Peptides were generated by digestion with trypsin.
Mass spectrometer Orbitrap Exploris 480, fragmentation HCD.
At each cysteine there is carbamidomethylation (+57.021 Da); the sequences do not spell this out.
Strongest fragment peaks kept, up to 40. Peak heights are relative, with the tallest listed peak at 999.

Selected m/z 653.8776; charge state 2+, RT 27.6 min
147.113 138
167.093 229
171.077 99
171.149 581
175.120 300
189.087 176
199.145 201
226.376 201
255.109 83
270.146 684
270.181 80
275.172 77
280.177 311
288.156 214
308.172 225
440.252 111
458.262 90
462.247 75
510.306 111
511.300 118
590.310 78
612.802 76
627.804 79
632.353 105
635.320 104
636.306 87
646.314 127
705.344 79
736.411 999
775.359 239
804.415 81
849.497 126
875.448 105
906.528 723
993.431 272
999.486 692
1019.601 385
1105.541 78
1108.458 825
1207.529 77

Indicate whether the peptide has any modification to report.
The answer is no.

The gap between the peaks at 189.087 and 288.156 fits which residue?
The gap amounts to 99.069; the matching residue is valine (V) at residue mass 99.068.

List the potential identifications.
STVLGLPQHVQK 99%

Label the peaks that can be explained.
y1 = 147.113, y2 = 275.172, y4 = 511.300, y6 = 736.411, y7 = 849.497, y9 = 1019.601, y9^2+ = 510.306, b2 = 189.087, b3 = 288.156, b5 = 458.262, b2-H2O = 171.077, b3-H2O = 270.146, b5-H2O = 440.252, VLG internal = 270.181, PQHV internal = 462.247, PQHVQ internal = 590.310
Further peaks fit a co-eluting peptide: VVDSMEDEVQR [z=2] - y1 = 175.120, b2 = 199.145, y5 = 646.314, y6 = 775.359, y8 = 993.431, y9 = 1108.458, y10 = 1207.529